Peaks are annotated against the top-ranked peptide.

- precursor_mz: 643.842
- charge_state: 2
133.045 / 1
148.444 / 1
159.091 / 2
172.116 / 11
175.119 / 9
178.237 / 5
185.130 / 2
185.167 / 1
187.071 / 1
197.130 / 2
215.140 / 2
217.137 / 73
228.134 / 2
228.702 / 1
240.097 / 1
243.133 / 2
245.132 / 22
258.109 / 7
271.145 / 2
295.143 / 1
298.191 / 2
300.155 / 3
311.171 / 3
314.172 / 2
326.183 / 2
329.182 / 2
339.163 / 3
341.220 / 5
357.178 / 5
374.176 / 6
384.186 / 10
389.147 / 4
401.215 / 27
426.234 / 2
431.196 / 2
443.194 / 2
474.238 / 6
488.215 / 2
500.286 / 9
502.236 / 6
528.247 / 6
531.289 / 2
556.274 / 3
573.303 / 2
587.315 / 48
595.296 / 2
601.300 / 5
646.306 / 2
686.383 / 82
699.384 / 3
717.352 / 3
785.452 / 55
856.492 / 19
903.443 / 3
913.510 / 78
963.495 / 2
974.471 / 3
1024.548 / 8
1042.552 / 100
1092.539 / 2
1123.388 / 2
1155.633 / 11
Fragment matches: 175.119 is y1, 187.071 is int. EG, 197.130 is int. VP, 215.140 is int. LE-CO, 217.137 is a2, 228.134 is int. GAV, 240.097 is int. EGA-H2O, 243.133 is int. LE, 245.132 is b2, 258.109 is int. EGA, 300.155 is int. LEG, 357.178 is int. EGAV, 374.176 is b3, 384.186 is y3-NH3, 401.215 is y3, 431.196 is b4, 474.238 is a5, 500.286 is y4, 502.236 is b5, 573.303 is a6, 587.315 is y5, 601.300 is b6, 686.383 is y6, 785.452 is y7, 856.492 is y8, 913.510 is y9, 1024.548 is y10-H2O, 1042.552 is y10, 1155.633 is y11
Possible identities:
1. MLEGAVVSVPER 0.99
PTMs: none | Molecular formula: C55H95N15O18S | Theoretical neutral mass: 1285.6700 Da | Intensity explained: 87% | Bond coverage: 10 of 11 | Precursor neutral mass: 1285.669 Da

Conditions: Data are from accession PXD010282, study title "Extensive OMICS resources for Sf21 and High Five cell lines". Organisms in this study: Spodoptera frugiperda and Trichoplusia ni. Experimental condition: strain: High Five; material: cells; extract: tryptic peptides, high pH reversed-phase prefractionated; method: MaxQuant Andromeda peak list, HCD FTMS. Cleavage enzyme: trypsin. Fragments with a clear isotope pattern were recalculated as singly charged ions.